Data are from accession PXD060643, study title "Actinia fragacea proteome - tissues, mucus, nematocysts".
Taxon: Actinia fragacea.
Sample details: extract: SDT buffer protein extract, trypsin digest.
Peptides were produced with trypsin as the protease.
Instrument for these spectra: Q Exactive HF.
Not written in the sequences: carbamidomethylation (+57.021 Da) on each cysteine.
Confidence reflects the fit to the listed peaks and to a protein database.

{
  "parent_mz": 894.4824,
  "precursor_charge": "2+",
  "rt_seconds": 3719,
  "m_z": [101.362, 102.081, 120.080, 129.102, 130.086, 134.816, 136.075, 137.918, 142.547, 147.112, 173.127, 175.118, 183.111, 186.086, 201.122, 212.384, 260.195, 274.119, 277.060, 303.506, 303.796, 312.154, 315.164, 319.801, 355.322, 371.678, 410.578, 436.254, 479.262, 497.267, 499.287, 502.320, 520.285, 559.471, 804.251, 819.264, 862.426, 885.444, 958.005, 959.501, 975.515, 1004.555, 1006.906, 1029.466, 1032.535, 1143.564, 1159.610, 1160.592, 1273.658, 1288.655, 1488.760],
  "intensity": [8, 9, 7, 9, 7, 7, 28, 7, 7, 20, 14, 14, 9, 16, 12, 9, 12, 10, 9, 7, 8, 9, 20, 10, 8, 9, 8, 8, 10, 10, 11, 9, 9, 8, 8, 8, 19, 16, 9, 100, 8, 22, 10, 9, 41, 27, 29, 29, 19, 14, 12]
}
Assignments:
y1 +K	147.112
y2 +I	260.195
y7	862.426
y8 +I	975.515
y9 +G	1032.535
y10 +Q	1160.592
y11 +I	1273.658
y13 +NT	1488.760
b2 +LS	201.122
y1-H2O	129.102
y1-NH3	130.086
y8-H2O^2	479.262
y10-NH3	1143.564
b2-H2O	183.111
b5-H2O	497.267
a2	173.127
internal-VNT	315.164
Proposed peptide: LSVNTIQGIEEVNMIK 99%
Monoisotopic mass: 1786.9499 Da; Matched intensity: 38%; Source protein: Transcription factor BTF3 (LOC116303855, A0A6P8ISQ4); Location: 46-61; Observed mass: 1786.950 Da; Stretches of unproven order: L1-S2, N4-T5, E10-M14